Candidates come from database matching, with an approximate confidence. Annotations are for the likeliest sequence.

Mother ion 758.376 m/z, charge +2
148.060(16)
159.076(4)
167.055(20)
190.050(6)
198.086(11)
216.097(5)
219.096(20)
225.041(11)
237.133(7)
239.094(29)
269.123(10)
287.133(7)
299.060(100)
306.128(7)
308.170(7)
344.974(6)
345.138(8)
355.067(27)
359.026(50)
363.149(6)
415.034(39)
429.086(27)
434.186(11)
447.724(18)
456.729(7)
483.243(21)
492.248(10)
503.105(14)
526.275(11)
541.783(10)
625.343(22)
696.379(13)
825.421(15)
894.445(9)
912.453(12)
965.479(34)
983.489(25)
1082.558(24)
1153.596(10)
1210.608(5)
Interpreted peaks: y1 +E 148.060 | y2 +A 219.096 | y3 +S 306.128 | y4 +G 363.149 | y5 +A 434.186 | b2 +VH 237.133 | b3 +A 308.170 | b5 +AF 526.275 | b6 +V 625.343 | b7 +A 696.379 | b8 +E 825.421 | b9 +S 912.453 | b9++ 456.729 | b10 +A 983.489 | b10++ 492.248 | b11 +V 1082.558 | b11++ 541.783 | b12 +A 1153.596 | b13 +G 1210.608 | y4-H2O 345.138 | b9-H2O 894.445 | b9-H2O++ 447.724 | b10-H2O 965.479 | b10-H2O++ 483.243 | internal SA 159.076 | internal AGS-H2O 198.086 | internal AGS 216.097 | internal AGSA 287.133
Peptide matches:
#1 VHAAFVAESAVAGSAE [99%]
Modified residues: none
Calculated monoisotopic mass: 1514.7365 Da
Explained intensity: 51%
Backbone bonds with an ion: 13 of 15
Protein match: Cytochrome b-c1 complex subunit 2, mitochondrial (UQCRC2, P22695)

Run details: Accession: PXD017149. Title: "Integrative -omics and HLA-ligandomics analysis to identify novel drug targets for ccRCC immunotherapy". Sample organism: Homo sapiens. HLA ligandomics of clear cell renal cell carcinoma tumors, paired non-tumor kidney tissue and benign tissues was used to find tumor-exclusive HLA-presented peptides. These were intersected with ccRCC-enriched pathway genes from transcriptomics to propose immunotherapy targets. Conditions of this sample: material: tumor tissue; clinical group: clear cell renal cell carcinoma; extract: HLA class II peptides (Tü39 and L243 immunoprecipitation). These are peptides measured without any protease digest. Spectra were acquired by HCD fragmentation; the instrument was LTQ Orbitrap.